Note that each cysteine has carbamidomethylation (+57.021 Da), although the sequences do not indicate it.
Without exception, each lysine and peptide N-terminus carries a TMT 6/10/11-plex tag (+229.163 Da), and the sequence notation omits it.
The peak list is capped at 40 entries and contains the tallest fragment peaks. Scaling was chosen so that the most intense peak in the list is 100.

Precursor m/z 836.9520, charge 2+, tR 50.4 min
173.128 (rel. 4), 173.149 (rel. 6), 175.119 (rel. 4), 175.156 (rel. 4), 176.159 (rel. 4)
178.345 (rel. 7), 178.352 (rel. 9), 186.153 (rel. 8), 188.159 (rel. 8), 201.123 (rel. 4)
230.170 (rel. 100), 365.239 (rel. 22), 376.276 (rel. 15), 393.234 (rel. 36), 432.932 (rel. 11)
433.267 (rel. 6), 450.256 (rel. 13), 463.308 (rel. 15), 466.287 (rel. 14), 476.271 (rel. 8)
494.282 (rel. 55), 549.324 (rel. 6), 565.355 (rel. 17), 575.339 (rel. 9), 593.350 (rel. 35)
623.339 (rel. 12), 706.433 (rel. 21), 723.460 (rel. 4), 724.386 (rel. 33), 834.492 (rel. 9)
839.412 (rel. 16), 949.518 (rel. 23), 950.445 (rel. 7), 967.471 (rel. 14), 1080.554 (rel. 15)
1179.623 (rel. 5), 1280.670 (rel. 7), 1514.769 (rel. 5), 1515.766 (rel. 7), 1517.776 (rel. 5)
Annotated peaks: int(TV-CO) = 173.13, int(TV) = 201.12, intact tag = 230.17, a1 = 365.24, y1 = 376.28, b1 = 393.23, y2 = 463.31, a2 = 466.29, b2-H2O = 476.27, b2 = 494.28, a3 = 565.36, b3-H2O = 575.34, b3 = 593.35, y3 = 623.34, b4 = 706.43, y4 = 724.39, b5 = 834.49, y5 = 839.41, b6 = 949.52, y6-NH3 = 950.45, y6 = 967.47, y7 = 1080.55, y8 = 1179.62, y9 = 1280.67
Assignment: YTVLQDTCSK
Posterior probability: 99%
PTMs: only the fixed ones
Chemical formula: C67[13C]8H123N15[15N]2O23S
Calculated monoisotopic mass: 1671.8908 Da
Error: -0.8 ppm
Share of listed intensity explained: 82%
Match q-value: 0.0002
Protein match: Collagen alpha-2(V) chain (Col5a2, Q3U962)
Residues whose order the peaks leave open: none

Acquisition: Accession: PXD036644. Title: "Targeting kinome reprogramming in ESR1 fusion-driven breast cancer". Species in the dataset: Homo sapiens and Mus musculus. Sample details: material: patient-derived xenograft tumor; clinical group: ER-positive breast cancer; fraction: 05. The protease here was trypsin. Peptides were fragmented with HCD and the spectra were recorded on LTQ Orbitrap.